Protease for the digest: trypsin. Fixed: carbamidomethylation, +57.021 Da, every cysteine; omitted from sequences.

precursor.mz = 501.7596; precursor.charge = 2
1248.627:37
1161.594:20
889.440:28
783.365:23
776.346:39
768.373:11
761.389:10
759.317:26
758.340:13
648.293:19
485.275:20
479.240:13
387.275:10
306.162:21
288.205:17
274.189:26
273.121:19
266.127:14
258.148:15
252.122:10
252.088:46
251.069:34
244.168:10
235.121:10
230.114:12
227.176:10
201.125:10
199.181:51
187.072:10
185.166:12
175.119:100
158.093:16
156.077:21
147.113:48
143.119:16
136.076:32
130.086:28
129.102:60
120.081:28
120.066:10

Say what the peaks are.
129.102 → y1-18
199.181 → a2
147.113 → y1
776.346 → y6
889.440 → y7
130.086 → y1-17
759.317 → y6-17
648.293 → y5
258.148 → y2-18
758.340 → y6-18
227.176 → b2

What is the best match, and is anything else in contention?
LLQEENEK, 0.99

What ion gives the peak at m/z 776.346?
The identity of the m/z 776.346 peak is y6: the last 6 residues (QEENEK), charge 1+.

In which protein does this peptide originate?
Cingulin-like protein 1 (CGNL1, Q0VF96), residues 826 to 833.

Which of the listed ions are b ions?
b2.